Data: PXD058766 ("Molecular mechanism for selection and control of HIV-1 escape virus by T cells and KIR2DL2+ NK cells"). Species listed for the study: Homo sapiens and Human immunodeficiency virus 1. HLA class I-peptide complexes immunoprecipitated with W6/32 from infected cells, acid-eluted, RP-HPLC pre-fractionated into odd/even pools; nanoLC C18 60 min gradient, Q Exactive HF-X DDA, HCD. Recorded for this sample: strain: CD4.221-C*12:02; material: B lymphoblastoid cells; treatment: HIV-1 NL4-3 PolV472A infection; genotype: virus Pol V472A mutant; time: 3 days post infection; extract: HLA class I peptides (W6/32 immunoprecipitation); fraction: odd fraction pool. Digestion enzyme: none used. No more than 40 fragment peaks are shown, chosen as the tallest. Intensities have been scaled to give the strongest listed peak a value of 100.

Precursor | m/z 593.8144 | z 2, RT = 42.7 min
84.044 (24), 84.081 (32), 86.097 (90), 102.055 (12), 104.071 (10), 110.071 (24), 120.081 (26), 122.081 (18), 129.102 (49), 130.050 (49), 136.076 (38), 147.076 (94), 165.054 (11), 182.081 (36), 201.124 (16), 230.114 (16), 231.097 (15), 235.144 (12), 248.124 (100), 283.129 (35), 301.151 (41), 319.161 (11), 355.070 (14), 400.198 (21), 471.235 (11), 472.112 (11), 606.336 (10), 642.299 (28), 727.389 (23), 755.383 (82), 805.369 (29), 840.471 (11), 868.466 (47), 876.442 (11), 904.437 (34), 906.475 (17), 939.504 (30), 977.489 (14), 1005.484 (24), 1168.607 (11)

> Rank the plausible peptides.
1. YVHAGNIIATQ - 0.99

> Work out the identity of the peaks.
147.076 = y1, 248.124 = y2, 319.161 = y3, 400.198 = b3, 471.235 = b4, 642.299 = b6, 755.383 = b7, 868.466 = b8, 939.504 = b9, 130.050 = y1-NH3, 230.114 = y2-H2O, 231.097 = y2-NH3, 301.151 = y3-H2O, 906.475 = y9-H2O, 235.144 = a2, 727.389 = a7, 840.471 = a8, 84.044 = Imm-Q-NH3, 86.097 = Imm-L/I, 110.071 = Imm-H, 136.076 = Imm-Y